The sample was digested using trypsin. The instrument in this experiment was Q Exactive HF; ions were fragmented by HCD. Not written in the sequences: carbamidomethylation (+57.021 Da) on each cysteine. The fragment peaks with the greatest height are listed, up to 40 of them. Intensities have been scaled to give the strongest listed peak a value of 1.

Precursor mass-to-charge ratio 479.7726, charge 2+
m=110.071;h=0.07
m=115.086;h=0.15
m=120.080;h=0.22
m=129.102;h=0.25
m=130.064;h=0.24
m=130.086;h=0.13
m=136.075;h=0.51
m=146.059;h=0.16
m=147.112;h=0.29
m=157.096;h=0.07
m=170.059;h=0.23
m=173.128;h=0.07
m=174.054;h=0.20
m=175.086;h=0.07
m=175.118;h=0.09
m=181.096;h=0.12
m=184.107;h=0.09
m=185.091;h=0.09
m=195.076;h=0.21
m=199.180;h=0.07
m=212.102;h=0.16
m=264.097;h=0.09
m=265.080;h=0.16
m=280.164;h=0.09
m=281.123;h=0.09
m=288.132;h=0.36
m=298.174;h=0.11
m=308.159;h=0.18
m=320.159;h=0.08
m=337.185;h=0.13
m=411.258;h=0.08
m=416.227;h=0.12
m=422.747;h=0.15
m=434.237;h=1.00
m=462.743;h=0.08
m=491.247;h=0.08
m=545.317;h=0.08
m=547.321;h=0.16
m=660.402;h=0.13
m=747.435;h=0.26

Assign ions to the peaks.
y(3): 434.237
y(1): 147.112
y(1)-H2O: 129.102
y(4): 547.321
y(7)++: 422.747
y(1)-NH3: 130.086
y(3)-H2O: 416.227
LSP internal: 298.174
LSP-H2O internal: 280.164
LSPL internal: 411.258

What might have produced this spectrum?
* NLSPLTWK | 95%

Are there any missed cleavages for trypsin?
No.

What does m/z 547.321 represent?
mz=547.321; ion=y(4); description=the last 4 residues (LTWK), charge 1+